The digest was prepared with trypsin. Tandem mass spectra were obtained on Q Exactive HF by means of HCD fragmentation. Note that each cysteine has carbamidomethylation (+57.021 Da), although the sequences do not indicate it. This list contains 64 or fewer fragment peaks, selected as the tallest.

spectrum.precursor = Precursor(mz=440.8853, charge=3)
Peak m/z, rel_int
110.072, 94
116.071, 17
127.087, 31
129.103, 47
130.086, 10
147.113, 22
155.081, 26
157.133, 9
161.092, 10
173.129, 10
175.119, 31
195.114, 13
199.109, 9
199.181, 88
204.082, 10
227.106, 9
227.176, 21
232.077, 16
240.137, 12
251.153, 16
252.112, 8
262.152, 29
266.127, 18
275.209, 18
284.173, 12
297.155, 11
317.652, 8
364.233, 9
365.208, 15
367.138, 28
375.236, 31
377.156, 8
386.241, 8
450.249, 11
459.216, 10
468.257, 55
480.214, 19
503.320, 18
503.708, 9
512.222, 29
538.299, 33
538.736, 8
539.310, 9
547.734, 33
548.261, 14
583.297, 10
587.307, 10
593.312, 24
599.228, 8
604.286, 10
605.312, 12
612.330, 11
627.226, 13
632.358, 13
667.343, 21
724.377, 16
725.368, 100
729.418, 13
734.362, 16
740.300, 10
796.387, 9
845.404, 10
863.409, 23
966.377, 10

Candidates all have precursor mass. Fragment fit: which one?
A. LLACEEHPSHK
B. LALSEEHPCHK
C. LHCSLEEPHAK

A, that is, LLACEEHPSHK.

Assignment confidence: 0.99
Fragment ions: y1 +K at 147.113 | y2 +H at 284.173 | y4 +PS at 468.257 | y5 +H at 605.312 | y6 +E at 734.362 | y7 +E at 863.409 | y8++ +C at 512.222 | y9++ +A at 547.734 | y10++ +L at 604.286 | b2 +LL at 227.176 | y1-H2O at 129.103 | y1-NH3 at 130.086 | y4-H2O at 450.249 | y5-H2O at 587.307 | y7-H2O at 845.404 | y8-NH3++ at 503.708 | y9-H2O++ at 538.736 | a2 at 199.181 | imm(H) at 110.072
Probably mixed in: HQEKEEYISR, charge 3, m/z 440.22; its peaks: y1 at 175.119 | y2 at 262.152 | b2 at 266.127 | y3 at 375.236 | y4 at 538.299 | y5 at 667.343 | y6 at 796.387